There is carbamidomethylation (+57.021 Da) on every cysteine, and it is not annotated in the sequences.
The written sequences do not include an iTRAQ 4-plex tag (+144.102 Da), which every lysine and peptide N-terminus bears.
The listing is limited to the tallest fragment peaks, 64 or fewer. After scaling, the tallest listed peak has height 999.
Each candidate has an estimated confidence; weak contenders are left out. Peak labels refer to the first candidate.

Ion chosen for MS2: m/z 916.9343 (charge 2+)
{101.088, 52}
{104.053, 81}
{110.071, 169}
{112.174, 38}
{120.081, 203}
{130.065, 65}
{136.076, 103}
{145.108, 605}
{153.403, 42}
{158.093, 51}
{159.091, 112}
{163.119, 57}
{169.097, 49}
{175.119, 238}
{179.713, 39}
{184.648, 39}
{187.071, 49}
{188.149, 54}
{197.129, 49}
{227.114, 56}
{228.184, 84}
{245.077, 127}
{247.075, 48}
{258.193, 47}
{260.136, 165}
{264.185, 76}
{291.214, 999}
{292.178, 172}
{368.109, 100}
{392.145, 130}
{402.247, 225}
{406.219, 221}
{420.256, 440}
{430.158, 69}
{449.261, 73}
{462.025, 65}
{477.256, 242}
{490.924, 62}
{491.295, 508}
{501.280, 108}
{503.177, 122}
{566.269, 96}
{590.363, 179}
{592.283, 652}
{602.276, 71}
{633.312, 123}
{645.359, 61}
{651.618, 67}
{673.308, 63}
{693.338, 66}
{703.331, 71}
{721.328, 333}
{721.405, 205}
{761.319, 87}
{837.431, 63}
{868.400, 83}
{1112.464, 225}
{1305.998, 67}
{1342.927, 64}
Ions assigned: 104.053 -> immonium M | 120.081 -> immonium F | 145.108 -> intact tag | 187.071 -> AD internal | 245.077 -> DE internal | 247.075 -> DM internal | 264.185 -> a1 | 291.214 -> y1 | 292.178 -> b1 | 392.145 -> DEF internal | 402.247 -> y2-H2O | 406.219 -> b2 | 420.256 -> y2 | 430.158 -> NADE internal | 449.261 -> a3 | 477.256 -> b3 | 491.295 -> y3 | 590.363 -> y4 | 592.283 -> b4 | 721.328 -> b5 | 721.405 -> y5 | 868.400 -> b6 | 1112.464 -> b8
Candidates, best first:
#1 FNADEFEDMVAEK [99%]
Formula: C75[13C]6H121N17[15N]2O27S; Calculated monoisotopic mass: 1831.8542 Da; Precursor error: -0.1 ppm; Backbone bonds with an ion: 11 of 12; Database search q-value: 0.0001

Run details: The sample comes from Mus musculus. Sample conditions: material: sperm; itraq mix: Cmtm4 knockout and wild type. Digest: trypsin. Instrument = Q Exactive.